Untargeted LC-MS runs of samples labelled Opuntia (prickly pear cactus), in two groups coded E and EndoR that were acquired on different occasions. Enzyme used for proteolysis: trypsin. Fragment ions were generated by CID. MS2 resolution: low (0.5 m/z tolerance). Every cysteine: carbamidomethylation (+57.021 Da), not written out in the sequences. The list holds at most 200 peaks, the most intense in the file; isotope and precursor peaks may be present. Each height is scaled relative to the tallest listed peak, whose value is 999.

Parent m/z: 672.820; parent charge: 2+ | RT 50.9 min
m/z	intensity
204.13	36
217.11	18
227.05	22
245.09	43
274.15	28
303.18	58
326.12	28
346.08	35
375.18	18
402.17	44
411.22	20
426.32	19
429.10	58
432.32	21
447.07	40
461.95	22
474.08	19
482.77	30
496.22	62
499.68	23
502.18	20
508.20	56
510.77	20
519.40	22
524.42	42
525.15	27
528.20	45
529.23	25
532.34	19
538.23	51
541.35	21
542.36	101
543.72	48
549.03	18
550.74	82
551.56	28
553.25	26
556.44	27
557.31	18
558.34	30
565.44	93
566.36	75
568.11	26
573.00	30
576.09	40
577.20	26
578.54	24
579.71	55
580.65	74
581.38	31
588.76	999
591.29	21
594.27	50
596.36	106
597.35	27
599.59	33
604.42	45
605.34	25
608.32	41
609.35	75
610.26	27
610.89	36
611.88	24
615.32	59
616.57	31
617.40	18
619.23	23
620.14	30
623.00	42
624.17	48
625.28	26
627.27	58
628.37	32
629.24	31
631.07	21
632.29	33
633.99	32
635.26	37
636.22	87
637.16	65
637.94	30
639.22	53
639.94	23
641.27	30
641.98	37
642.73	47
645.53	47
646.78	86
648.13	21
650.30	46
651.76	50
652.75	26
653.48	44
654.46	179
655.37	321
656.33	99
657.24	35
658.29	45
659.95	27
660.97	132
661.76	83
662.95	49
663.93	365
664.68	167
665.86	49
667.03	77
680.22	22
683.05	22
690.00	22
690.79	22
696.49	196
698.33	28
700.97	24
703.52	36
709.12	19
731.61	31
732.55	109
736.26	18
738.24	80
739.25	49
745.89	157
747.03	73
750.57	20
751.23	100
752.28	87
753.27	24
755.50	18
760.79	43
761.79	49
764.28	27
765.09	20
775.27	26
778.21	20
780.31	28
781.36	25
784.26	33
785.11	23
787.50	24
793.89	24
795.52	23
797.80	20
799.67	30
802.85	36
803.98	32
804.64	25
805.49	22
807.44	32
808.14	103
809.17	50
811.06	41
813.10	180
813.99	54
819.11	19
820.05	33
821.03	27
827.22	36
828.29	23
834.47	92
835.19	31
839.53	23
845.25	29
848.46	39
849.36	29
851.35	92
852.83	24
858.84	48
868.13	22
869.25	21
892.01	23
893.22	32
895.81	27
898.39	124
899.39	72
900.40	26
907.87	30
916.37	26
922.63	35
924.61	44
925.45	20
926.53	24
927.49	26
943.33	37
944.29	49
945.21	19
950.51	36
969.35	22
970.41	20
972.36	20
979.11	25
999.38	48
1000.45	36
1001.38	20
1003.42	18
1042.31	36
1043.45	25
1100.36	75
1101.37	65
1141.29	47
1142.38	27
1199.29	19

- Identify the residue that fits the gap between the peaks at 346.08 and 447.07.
  Observed 100.99, residue mass 101.05, matched to threonine (T).

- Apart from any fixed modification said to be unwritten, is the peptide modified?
  The answer is no.

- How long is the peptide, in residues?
  The peptide is 12 residues long.

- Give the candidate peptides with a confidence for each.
  DETTFDAYVVGK
Estimated confidence: 0.99

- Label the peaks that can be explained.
  204.13 is y2, 303.18 is y3, 402.17 is y4, 565.44 is y5, 636.22 is y6, 751.23 is y7, 898.39 is y8, 999.38 is y9, 550.74 is y10++, 346.08 is b3, 447.07 is b4, 943.33 is b8, 1042.31 is b9, 429.10 is b4-H2O, 663.93 is parent-H2O++, 899.39 is y8 isotope, 1000.45 is y9 isotope, 1043.45 is b9 isotope

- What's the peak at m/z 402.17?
  It is y4 at m/z 402.17: the last 4 residues (VVGK), charge 1+.

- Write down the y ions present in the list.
  y2, y3, y4, y5, y6, y7, y8, y9 and y10.

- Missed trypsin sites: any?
  It has none.

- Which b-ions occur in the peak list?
  b3, b4, b8 and b9.